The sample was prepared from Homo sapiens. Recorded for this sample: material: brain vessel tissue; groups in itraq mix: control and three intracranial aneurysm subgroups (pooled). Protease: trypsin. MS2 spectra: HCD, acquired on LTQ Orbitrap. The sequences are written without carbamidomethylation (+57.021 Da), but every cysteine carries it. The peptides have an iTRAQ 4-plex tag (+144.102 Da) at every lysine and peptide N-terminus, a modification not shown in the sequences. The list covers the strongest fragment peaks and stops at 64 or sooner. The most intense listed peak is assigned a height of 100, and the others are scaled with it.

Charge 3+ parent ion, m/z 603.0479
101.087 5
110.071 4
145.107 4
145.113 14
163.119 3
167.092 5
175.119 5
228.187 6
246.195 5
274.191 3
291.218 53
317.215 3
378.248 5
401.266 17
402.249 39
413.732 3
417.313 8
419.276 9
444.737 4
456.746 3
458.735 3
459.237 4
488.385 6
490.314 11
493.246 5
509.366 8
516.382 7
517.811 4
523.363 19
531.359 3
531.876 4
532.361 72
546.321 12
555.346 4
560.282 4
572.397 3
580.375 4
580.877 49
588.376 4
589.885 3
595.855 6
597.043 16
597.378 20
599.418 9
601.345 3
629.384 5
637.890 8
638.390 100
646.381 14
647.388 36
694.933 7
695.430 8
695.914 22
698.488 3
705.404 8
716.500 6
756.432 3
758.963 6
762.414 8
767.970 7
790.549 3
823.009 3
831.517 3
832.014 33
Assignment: KVTVGKDDIQK - highly likely
Modified residues: only the fixed ones; Calculated monoisotopic mass: 1806.1062 Da; Error: +8.7 ppm; Intensity explained: 75%; Bond coverage: 10 of 10; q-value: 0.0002; From protein: Myosin-11 (MYH11, P35749); Protein's organism: Homo sapiens; Order not fixed by the main ion series: none
Fragment annotation:
291.218,y1+ +K
419.276,y2+ +Q
532.361,y3+ +I
647.388,y4+ +D
762.414,y5+ +D
517.811,y6++ +K
546.321,y7++ +G
595.855,y8++ +V
646.381,y9++ +T
695.914,y10++ +V
417.313,b1+ +K
516.382,b2+ +V
716.500,b4+ +TV
523.363,b6++ +GK
580.877,b7++ +D
638.390,b8++ +D
694.933,b9++ +I
758.963,b10++ +Q
274.191,y1-NH3+
401.266,y2-H2O+
402.249,y2-NH3+
629.384,y4-H2O+
599.418,b3-H2O+
698.488,b4-H2O+
488.385,a2+
597.043,parent-H2O+++
597.378,parent-NH3+++
560.282,int(GKDD)
695.430,b9++ 13C